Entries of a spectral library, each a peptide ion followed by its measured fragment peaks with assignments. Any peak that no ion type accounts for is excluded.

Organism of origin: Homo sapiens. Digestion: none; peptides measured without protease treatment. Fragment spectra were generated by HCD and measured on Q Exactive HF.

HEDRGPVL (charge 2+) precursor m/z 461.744
70.066 ... 16 imm(P)
72.082 ... 10 imm(V)
84.045 ... 4 imm(E-H2O)
86.097 ... 24 imm(L/I)
110.072 ... 100 imm(H)
132.102 ... 12 y1
197.129 ... 4 internal PV
239.115 ... 9 a2
249.099 ... 5 b2-H2O
267.110 ... 12 b2
298.133 ... 4 b5²⁺
338.147 ... 4 b6-NH3²⁺
346.660 ... 16 b6²⁺
396.195 ... 25 b7²⁺
541.348 ... 5 y5
578.234 ... 5 b5-NH3
656.375 ... 13 y6
785.418 ... 21 y7
Match confidence: firm, 99%

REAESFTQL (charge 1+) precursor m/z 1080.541
86.097 ... 10 imm(L/I)
112.088 ... 9 imm(R-NH3)
260.161 ... 5 y2
286.152 ... 11 b2
469.206 ... 7 b4-NH3
486.232 ... 31 b4
573.265 ... 6 b5
921.445 ... 5 a8
949.437 ... 10 b8
1062.522 ... 19 p-H2O
1063.509 ... 100 p-NH3
Match confidence: firm, 99%

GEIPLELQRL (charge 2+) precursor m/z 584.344
86.097 ... 100 imm(L/I)
102.056 ... 4 imm(E)
132.102 ... 4 y1
159.077 ... 12 a2
183.150 ... 30 internal IP-CO
187.072 ... 41 b2
211.145 ... 21 internal IP
300.156 ... 5 b3
340.188 ... 9 internal EIP
416.262 ... 6 y3
434.768 ... 62 y7²⁺
491.309 ... 4 y8²⁺
529.348 ... 18 y4
658.391 ... 38 y5
771.475 ... 20 y6
851.502 ... 3 y7-NH3
868.528 ... 83 y7
Match confidence: firm, 99%

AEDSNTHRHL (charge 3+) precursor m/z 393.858
84.045 ... 32 imm(E-H2O)
86.097 ... 100 imm(L/I)
87.056 ... 11 imm(N)
102.056 ... 52 imm(E)
110.072 ... 57 imm(H)
132.103 ... 25 y1
173.093 ... 62 a2
201.088 ... 18 b2
269.162 ... 9 y2
432.727 ... 19 y7²⁺
490.242 ... 26 y8²⁺
545.757 ... 10 y9-H2O²⁺
554.762 ... 11 y9²⁺
562.324 ... 10 y4
Match confidence: firm, 99%

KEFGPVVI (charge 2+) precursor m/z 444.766
70.066 ... 19 imm(P)
72.082 ... 100 imm(V)
84.045 ... 4 imm(E-H2O)
84.082 ... 12 imm(K-NH3)
86.097 ... 71 imm(L/I)
102.056 ... 5 imm(E)
120.081 ... 9 imm(F)
132.102 ... 61 y1
231.171 ... 16 y2
254.151 ... 3 internal GPV
280.148 ... 4 b5²⁺
401.220 ... 7 internal FGPV
462.235 ... 9 b4
559.290 ... 4 b5
630.363 ... 7 a6
640.346 ... 3 b6-H2O
658.358 ... 24 b6
729.431 ... 4 a7
757.428 ... 6 b7
Match confidence: good, 95%